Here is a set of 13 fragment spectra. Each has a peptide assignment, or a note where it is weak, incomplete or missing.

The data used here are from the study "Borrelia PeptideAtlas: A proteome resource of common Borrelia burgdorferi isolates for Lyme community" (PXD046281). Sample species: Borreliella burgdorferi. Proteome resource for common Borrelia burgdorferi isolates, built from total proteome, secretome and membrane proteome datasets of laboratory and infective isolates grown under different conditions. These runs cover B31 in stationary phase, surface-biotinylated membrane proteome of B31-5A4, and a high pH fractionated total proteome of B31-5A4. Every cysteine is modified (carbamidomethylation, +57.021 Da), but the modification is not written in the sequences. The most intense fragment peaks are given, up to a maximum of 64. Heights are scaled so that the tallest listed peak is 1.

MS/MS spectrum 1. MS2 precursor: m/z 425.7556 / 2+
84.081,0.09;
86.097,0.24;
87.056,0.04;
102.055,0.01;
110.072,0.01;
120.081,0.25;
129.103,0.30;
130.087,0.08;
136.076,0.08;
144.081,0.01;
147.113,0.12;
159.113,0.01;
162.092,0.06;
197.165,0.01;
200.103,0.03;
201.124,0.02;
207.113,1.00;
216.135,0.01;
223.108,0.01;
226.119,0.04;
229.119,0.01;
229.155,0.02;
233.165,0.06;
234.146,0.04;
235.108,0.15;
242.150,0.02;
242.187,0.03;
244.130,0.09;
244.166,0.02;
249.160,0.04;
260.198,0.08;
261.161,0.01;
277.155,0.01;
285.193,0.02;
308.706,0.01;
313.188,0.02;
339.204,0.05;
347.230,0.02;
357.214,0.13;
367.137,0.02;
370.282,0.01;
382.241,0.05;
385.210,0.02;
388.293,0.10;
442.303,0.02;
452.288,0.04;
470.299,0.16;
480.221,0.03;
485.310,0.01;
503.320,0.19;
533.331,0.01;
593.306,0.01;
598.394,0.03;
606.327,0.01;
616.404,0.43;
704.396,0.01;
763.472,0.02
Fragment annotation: y1 +K (147.11); y2 +L (260.20); y3 +S (347.23); b2 +KN(deam) (244.13); b3 +I (357.21); b6 +FSL (704.40); y1-H2O (129.10); y1-NH3 (130.09); y2-H2O (242.19); b2-H2O (226.12); b3-H2O (339.20); a2 (216.14); immonium K-NH3 (84.08); immonium L/I (86.10); immonium F (120.08)
Hits: {"KN(deam)IFSLK": "99%"}

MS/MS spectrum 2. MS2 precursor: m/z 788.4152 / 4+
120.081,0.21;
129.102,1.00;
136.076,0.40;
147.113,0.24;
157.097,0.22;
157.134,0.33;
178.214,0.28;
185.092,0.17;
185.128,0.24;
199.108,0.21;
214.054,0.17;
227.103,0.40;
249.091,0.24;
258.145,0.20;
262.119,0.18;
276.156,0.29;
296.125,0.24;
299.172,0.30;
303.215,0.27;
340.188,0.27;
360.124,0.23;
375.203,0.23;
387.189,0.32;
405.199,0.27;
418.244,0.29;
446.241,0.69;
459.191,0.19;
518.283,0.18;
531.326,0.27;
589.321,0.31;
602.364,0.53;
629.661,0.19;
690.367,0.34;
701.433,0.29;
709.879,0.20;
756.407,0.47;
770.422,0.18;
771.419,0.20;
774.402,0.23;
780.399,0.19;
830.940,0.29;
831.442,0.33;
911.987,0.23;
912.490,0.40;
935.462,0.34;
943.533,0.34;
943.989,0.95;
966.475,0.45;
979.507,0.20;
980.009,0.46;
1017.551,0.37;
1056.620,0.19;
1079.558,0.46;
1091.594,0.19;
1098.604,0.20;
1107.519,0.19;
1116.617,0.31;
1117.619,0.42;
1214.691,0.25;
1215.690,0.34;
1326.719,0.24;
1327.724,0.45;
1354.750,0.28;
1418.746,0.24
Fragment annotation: no assignments
Hits: unassigned

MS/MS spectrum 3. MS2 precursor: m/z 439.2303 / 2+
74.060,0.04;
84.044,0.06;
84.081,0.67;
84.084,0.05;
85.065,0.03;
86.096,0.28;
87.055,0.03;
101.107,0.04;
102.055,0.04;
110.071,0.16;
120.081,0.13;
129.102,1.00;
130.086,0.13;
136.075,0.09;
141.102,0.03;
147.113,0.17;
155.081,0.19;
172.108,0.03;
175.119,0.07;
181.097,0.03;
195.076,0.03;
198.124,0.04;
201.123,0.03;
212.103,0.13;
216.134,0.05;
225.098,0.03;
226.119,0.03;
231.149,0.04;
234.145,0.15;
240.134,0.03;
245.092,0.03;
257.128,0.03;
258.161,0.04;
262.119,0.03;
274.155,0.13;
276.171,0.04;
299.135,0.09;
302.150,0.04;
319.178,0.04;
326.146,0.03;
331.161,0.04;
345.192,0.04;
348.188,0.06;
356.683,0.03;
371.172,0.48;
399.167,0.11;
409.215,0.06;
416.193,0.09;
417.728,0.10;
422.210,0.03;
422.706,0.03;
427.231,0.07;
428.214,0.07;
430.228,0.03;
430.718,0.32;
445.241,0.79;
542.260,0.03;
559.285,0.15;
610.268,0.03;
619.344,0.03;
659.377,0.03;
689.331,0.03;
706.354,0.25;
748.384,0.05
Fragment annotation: no assignments
Hits: unknown

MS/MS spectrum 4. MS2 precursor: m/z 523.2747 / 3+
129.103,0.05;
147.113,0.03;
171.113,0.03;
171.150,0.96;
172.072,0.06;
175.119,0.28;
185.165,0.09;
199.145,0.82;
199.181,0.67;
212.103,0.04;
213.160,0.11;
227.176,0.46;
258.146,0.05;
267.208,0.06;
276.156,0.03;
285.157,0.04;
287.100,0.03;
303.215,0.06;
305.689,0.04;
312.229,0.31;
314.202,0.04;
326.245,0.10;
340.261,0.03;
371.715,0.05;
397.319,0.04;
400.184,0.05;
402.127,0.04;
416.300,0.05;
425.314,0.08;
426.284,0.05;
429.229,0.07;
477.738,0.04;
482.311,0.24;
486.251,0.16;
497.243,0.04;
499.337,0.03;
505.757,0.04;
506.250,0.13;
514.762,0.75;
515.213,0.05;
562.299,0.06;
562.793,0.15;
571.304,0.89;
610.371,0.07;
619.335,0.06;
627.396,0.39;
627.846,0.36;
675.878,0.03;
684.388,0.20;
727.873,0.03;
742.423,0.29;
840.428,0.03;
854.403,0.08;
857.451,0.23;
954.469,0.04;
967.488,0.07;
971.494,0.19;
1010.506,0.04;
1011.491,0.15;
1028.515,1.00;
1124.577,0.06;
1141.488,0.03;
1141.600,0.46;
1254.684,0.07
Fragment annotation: no assignments
Hits: unknown

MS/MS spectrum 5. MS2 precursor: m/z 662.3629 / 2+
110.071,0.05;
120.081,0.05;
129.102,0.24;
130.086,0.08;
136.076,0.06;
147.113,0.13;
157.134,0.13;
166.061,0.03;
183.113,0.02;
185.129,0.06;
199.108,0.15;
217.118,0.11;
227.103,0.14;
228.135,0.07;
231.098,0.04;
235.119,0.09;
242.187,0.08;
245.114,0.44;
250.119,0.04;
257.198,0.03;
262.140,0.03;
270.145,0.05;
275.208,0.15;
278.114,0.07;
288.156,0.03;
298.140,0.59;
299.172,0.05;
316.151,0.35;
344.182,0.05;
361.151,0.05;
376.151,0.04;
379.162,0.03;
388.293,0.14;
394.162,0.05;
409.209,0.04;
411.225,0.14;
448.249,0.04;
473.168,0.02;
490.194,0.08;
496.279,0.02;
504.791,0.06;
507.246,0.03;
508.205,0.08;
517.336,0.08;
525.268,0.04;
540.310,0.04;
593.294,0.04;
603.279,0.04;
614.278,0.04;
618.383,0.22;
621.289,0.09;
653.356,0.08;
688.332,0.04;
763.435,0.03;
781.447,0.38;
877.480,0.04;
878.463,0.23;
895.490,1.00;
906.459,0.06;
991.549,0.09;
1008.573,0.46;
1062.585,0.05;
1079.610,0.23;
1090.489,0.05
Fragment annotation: no assignments
Hits: no reliable match

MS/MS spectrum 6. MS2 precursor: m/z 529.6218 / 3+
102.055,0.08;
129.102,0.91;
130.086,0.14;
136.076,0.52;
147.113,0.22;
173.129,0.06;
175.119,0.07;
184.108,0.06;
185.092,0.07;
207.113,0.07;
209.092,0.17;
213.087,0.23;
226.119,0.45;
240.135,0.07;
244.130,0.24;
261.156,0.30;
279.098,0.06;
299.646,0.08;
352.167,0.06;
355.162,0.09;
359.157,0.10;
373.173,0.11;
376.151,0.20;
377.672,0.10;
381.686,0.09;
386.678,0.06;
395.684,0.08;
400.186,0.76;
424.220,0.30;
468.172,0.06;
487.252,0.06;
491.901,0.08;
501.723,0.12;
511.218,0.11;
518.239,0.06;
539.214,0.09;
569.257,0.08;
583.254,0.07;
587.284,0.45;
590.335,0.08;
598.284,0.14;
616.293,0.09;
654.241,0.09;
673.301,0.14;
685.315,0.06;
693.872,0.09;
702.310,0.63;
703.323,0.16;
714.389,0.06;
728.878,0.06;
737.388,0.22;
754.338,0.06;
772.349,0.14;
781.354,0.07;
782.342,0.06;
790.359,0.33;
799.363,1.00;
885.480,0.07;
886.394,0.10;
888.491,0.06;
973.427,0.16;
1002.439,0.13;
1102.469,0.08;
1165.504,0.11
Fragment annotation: no assignments
Hits: no peptide assigned

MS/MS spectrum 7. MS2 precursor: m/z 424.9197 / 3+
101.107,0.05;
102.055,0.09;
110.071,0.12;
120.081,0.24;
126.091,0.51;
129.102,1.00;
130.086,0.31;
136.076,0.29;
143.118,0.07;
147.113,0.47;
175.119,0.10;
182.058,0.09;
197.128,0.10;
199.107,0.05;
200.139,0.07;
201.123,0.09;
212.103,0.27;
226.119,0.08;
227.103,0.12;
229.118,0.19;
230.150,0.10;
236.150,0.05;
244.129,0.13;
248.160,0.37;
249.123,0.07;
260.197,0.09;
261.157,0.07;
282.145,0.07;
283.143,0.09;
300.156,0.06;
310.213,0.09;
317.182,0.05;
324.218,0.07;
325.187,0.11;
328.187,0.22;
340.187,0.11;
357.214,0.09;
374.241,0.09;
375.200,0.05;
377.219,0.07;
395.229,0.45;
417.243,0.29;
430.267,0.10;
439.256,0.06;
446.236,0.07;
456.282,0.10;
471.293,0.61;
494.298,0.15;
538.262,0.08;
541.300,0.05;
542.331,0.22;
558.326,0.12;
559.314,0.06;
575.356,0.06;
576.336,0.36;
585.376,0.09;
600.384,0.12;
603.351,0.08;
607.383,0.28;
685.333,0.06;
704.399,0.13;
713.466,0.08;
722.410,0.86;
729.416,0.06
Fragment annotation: y1 +K (147.11); y2 +I (260.20); b2 +KN(deam) (244.13); b3 +I (357.21); b4 +V (456.28); y1-H2O (129.10); y1-NH3 (130.09); b2-H2O (226.12); b2-NH3 (227.10); b3-NH3 (340.19); b4-NH3 (439.26); a1 (101.11); immonium E (102.06)
Hits: {"KN(deam)IVIEN(deam)LSIK": "99%"}

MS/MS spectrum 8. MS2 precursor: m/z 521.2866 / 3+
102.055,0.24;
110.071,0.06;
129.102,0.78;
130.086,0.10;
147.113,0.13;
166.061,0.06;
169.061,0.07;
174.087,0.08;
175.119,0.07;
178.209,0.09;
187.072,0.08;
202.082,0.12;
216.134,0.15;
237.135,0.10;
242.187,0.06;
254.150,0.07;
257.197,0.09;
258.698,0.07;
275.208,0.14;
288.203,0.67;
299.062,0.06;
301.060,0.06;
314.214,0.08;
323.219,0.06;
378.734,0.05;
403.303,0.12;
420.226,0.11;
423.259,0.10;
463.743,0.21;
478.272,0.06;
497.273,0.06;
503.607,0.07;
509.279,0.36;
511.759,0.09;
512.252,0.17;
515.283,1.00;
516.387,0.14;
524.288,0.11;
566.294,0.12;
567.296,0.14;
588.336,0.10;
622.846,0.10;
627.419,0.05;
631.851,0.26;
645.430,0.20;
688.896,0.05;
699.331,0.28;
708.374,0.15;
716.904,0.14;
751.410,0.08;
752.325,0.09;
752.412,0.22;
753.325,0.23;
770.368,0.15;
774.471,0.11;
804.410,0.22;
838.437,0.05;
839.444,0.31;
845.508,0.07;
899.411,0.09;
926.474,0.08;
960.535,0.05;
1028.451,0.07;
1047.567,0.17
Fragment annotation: no assignments
Hits: not identified

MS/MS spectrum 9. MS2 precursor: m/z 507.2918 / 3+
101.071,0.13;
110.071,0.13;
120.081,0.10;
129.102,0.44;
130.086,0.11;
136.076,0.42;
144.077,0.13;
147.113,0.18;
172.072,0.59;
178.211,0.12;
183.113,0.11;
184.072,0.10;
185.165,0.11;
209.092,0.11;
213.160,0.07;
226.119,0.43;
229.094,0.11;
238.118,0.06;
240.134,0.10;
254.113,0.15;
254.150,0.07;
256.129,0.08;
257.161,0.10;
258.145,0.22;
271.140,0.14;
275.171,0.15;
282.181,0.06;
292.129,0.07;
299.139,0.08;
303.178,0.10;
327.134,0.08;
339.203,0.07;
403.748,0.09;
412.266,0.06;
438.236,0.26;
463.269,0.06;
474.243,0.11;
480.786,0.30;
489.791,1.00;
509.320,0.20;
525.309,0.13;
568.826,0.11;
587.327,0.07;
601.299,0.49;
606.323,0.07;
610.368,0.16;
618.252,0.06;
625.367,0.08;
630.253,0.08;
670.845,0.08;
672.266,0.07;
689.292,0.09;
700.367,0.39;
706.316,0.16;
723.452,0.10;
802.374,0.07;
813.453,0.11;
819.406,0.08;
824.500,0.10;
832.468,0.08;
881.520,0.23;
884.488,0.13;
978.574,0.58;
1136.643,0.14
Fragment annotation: y1 +K (147.11); y3 +HK (412.27); y4 +P (509.32); y5 +T (610.37); y6 +I (723.45); y7 +T (824.50); y8 +G (881.52); y9 +P (978.57); y9++ (489.79); y10++ +A (525.31); y11 +S (1136.64); y11++ (568.83); y12++ +L (625.37); y1-H2O (129.10); y1-NH3 (130.09); y7-H2O++ (403.75); y9-H2O++ (480.79); int APG (226.12); int SAP-H2O (238.12); int SAP (256.13); immonium Q (101.07); immonium H (110.07)
Hits: {"(ac)-QVLSAPGTITPHKK with an M+1 precursor": "70%", "(ac)-Q(deam)VLSAPGTITPHKK": "30%"}

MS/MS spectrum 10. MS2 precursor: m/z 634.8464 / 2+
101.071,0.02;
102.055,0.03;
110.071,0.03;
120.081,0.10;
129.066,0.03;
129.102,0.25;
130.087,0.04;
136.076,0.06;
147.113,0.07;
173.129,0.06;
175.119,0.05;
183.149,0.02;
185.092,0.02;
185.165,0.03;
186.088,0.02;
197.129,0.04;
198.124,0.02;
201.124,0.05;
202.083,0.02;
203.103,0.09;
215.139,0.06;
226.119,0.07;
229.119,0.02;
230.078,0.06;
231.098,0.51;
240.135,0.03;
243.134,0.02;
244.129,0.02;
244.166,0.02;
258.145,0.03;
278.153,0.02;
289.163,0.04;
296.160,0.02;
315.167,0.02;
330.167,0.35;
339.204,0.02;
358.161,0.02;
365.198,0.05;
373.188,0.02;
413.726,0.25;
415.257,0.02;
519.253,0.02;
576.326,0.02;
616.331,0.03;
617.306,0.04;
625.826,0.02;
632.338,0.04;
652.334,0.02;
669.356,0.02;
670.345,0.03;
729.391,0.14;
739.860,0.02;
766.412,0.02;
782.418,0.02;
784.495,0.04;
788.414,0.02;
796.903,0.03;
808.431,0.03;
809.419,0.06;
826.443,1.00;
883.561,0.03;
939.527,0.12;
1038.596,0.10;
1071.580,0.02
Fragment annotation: no assignments
Hits: unassigned

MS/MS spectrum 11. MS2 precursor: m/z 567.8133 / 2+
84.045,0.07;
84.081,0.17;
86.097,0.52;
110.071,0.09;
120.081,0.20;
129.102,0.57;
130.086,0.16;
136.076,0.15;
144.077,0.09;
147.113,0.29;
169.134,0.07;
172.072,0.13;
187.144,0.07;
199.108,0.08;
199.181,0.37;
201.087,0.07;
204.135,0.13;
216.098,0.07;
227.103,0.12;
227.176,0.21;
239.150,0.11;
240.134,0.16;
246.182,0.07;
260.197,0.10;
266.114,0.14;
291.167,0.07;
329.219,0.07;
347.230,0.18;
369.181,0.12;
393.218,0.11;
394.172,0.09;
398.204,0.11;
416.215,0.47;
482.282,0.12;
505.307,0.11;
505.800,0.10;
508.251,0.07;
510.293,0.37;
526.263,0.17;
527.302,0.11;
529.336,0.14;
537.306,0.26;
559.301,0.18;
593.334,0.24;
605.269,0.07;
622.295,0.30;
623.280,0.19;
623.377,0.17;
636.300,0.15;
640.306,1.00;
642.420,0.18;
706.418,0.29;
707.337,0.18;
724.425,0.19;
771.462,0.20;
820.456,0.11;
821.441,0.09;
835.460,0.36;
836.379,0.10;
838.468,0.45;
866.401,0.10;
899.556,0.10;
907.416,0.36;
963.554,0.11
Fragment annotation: y1 +K (147.11); y2 +V (246.18); y3 +M(ox) (393.22); y5 +SI (593.33); y6 +L (706.42); y7 +E (835.46); y8 +K (963.55); y8++ (482.28); y1-H2O (129.10); y1-NH3 (130.09); y3-CH4SO (329.22); y5-CH4SO (529.34); y6-CH4SO (642.42); y7-CH4SO (771.46); y8-CH4SO (899.56); immonium E-H2O (84.05); immonium K-NH3 (84.08); immonium L/I (86.10)
Hits: {"(ac)-QKELSIM(ox)VK with an M+1 precursor": "85%"}

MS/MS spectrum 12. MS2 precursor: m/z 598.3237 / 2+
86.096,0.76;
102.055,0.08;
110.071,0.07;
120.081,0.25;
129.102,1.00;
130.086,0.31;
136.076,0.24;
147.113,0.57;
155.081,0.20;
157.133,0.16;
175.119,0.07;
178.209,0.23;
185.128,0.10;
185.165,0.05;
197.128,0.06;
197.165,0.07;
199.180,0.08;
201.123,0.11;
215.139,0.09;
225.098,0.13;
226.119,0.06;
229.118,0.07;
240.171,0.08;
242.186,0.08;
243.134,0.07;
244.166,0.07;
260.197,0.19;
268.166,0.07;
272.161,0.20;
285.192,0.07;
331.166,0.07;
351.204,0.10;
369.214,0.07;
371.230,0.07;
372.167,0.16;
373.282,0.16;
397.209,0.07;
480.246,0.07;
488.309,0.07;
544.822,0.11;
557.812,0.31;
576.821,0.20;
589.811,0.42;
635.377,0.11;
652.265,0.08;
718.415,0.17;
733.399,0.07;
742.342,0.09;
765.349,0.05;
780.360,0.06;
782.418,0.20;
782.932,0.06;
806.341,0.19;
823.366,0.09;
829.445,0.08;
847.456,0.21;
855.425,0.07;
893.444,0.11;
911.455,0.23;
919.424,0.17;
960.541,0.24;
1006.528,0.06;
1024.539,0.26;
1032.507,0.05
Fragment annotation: no assignments
Hits: no confident match

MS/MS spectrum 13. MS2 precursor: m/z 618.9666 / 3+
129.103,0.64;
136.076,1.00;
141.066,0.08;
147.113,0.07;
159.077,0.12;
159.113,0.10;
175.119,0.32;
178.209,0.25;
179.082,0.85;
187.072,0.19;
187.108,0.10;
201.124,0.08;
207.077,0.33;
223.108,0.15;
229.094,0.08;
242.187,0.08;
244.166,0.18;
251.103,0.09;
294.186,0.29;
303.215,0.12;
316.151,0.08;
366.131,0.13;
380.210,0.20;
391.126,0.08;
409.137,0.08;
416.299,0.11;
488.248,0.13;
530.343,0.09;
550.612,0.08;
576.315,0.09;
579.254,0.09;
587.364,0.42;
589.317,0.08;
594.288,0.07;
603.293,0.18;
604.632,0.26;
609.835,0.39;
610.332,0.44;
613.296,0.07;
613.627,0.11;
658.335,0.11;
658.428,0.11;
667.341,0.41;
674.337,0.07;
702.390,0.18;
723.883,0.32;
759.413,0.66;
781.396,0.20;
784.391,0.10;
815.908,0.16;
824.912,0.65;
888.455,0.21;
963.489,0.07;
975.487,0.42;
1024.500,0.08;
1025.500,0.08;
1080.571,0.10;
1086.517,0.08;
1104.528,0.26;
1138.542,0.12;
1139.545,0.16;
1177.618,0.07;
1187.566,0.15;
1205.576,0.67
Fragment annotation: y1 +R (175.12); y2 +K (303.22); y3 +I (416.30); y4 +N (530.34); y5 +G (587.36); y5++ (294.19); y6 +D (702.39); y7 +G (759.41); y7++ (380.21); y8 +E (888.46); y9 +S (975.49); y9++ (488.25); y10 +E (1104.53); y11 +T (1205.58); y11++ (603.29); y12++ +K (667.34); y13++ +I (723.88); y14++ +D (781.40); y15++ +S (824.91); y10-H2O (1086.52); y11-H2O (1187.57); y11-H2O++ (594.29); y12-H2O++ (658.34); y15-H2O++ (815.91); int EG-CO (159.08); int EG (187.07); int IK (242.19); int SDI (316.15); immonium Y (136.08)
Hits: {"(ac)-YSDIKTESEGDGNIKR with an M+1 precursor": "99%"}